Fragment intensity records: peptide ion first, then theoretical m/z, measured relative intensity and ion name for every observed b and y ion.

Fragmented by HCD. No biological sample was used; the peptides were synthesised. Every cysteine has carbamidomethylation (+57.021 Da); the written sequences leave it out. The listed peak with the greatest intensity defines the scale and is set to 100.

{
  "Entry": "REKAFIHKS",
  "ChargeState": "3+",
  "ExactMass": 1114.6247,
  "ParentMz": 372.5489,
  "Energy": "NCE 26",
  "MZ": [106.050,186.106,234.145,242.648,243.145,286.151,316.182,316.679,351.700,371.204,373.221,414.246,441.751,484.288,485.283,505.798,631.356,632.352,702.393,745.436,882.494],
  "intensity": [29,3,67,7,50,23,16,25,11,57,38,67,100,33,38,48,24,31,5,20,7],
  "assignment": ["y1+","y3++","y2+","y4++","b4++","b2+","y5++","b5++","y6++","y3+","b6++","b3+","b7++","y4+","b4+","b8++","y5+","b5+","y6+","b6+","b7+"]
}

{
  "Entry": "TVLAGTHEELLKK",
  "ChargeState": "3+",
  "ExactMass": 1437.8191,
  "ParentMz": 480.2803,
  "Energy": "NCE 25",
  "MZ": [147.113,201.123,275.208,314.207,388.292,448.764,499.287,527.798,563.317,619.859,630.419,669.393,759.461,896.520,997.568,1054.589],
  "intensity": [2,18,1,2,1,1,1,9,20,100,1,4,1,1,1,1],
  "assignment": ["y1+","b2+","y2+","b3+","y3+","y7++","y8++","y9++","y10++","y11++","y5+","y12++","y6+","y7+","y8+","y9+"]
}

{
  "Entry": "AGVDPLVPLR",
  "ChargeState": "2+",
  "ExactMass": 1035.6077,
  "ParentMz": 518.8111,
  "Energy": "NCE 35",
  "MZ": [129.066,175.119,228.134,288.203,299.208,343.161,347.734,385.256,405.248,440.214,484.324,553.298,597.408,652.366,694.461,809.488,908.556,965.578],
  "intensity": [5,5,11,1,1,12,24,37,2,1,18,3,13,2,100,21,1,1],
  "assignment": ["b2+","y1+","b3+","y2+","y5++","b4+","y6++","y3+","y7++","b5+","y4+","b6+","y5+","b7+","y6+","y7+","y8+","y9+"]
}

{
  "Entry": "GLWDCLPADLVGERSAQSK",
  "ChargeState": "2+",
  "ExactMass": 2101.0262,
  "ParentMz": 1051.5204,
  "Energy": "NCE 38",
  "MZ": [147.113,171.113,234.145,357.192,362.203,433.241,472.219,520.273,537.799,632.250,676.374,679.357,735.899,745.334,805.416,862.438,961.506,966.468,1074.590,1189.617,1260.654,1357.707,1470.791,1630.822,1745.849],
  "intensity": [3,5,7,11,2,3,14,5,1,12,12,11,1,6,4,29,12,1,39,10,8,100,7,2,1],
  "assignment": ["y1+","b2+","y2+","b3+","y3+","y4+","b4+","y5+","y10++","b5+","y6+","y13++","y14++","b6+","y7+","y8+","y9+","y17++","y10+","y11+","y12+","y13+","y14+","y15+","y16+"]
}

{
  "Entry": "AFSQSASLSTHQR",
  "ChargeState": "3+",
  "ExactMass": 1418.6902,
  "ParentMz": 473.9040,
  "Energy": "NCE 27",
  "MZ": [175.119,219.113,220.622,271.146,303.178,306.145,314.662,371.204,414.720,440.236,450.238,493.754,521.235,541.284,557.784,601.300,628.316,674.834,741.400,828.432,899.469,986.501],
  "intensity": [6,35,2,2,11,5,5,5,12,11,17,52,1,13,13,100,40,7,15,26,14,35],
  "assignment": ["y1+","b2+","y3++","y4++","y2+","b3+","y5++","y6++","y7++","y3+","y8++","y9++","b5+","y4+","y10++","y11++","y5+","y12++","y6+","y7+","y8+","y9+"]
}